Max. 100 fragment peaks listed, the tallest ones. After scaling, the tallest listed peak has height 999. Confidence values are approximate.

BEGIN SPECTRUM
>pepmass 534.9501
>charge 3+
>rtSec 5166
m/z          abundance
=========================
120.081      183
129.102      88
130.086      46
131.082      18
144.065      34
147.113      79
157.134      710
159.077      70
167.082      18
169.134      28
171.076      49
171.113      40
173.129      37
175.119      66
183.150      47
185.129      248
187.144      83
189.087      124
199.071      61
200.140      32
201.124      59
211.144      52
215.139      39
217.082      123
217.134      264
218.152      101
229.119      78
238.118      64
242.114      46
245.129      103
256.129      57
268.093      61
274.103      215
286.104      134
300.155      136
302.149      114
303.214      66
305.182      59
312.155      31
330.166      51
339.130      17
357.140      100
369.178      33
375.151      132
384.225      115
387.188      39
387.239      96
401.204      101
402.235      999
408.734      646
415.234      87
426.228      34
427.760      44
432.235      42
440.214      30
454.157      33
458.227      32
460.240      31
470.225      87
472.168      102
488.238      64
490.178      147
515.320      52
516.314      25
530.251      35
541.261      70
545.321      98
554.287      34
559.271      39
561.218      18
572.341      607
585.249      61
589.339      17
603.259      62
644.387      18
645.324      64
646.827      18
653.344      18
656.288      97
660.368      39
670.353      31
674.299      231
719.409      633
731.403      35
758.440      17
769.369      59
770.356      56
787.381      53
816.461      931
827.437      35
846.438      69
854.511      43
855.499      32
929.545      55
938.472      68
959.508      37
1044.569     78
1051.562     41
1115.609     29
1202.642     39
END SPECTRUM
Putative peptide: ALDTSADIPFGLPSAK
Estimated probability: 99%
Could also be: -
PTMs: none | Molecular formula: C72H115N17O24 | Calculated monoisotopic mass: 1601.8301 Da | Precursor error: -1.0 ppm | Backbone bonds with an ion: 14 of 15 | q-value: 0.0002 | From protein: Phasin (F7D13_12305, A0ABX6EJ18) | Neutral mass: 1601.828 Da
Annotated peaks: immonium F 120.08, y1-H2O 129.10, y1-NH3 130.09, SA-CO internal 131.08, y1 147.11, a2 157.13, SA internal 159.08, TS-H2O internal 171.08, GL internal 171.11, IP-CO internal 183.15, b2 185.13, TS internal 189.09, DT-H2O internal 199.07, y2-H2O 200.14, y2-NH3 201.12, IP internal 211.14, DT internal 217.08, PF-CO internal 217.13, y2 218.15, LD internal 229.12, PSA-H2O internal 238.12, PF internal 245.13, PSA internal 256.13, SAD internal 274.10, b3 300.16, PFG internal 302.15, y3 305.18, LDT-H2O internal 312.16, LDT internal 330.17, DTSA internal 375.15, y4-H2O 384.23, SADI internal 387.19, b4 401.20, y4 402.24, y8^2 408.73, IPFG internal 415.23, a5 460.24, b5-H2O 470.23, b5 488.24, y5 515.32, b6-H2O 541.26, b6 559.27, y6 572.34, b7-H2O 656.29, b7 674.30, y7 719.41, b8-H2O 769.37, b8 787.38, y8 816.46, y9 929.55, y10 1044.57, y11 1115.61, y12 1202.64

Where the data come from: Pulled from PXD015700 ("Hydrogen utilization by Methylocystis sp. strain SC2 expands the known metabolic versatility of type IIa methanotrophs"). The sample was obtained from Methylocystis hydrogenophila. Digestion of the proteins employed trypsin. Acquisition was done on Q Exactive.